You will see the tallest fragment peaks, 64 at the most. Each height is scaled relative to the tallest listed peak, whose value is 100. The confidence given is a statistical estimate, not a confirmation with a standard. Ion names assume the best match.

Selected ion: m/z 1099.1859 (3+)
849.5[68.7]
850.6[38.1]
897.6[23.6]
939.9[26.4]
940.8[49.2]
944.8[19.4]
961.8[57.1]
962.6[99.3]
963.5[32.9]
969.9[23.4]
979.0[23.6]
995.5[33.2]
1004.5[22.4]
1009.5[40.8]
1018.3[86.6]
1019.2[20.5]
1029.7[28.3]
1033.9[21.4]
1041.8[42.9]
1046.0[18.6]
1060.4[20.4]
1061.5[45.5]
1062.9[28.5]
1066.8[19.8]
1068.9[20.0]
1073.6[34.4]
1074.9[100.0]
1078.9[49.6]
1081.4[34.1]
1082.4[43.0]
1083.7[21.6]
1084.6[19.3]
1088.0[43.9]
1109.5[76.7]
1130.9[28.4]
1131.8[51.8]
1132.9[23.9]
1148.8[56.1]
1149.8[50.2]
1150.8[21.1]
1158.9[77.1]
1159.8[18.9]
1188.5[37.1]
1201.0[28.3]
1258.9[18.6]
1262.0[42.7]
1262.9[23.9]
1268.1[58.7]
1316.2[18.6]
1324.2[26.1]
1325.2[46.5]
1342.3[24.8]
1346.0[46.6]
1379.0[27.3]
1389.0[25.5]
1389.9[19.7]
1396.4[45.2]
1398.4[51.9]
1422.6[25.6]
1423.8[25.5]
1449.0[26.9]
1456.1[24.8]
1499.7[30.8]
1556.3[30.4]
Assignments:
m/z 849.5: y7
m/z 962.6: y8 +I
m/z 1061.5: y9 +V
m/z 1148.8: y10 +S
m/z 1262.0: y11 +L
m/z 1324.2: y23++
m/z 1078.9: b10
m/z 961.8: b17++
m/z 1018.3: b18++ +I
m/z 1074.9: b19++ +L
m/z 850.6: y7 isotope
m/z 963.5: y8 isotope
m/z 1149.8: y10 isotope
m/z 1262.9: y11 isotope
Candidates: {"(+57.02)-AGNTTFLC(+57.02)GVNDDRVDEILSVINQTC(+57.02)GNR": "30%", "something else": "70%"}

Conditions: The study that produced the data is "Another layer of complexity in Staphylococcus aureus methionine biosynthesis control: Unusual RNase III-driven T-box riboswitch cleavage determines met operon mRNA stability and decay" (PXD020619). In terms of species, the sample is from Staphylococcus aureus subsp. aureus str. Newman. The enzyme used for digestion was trypsin. Fragmentation by CID. Fragment masses are of low resolution, good to about 0.5 m/z.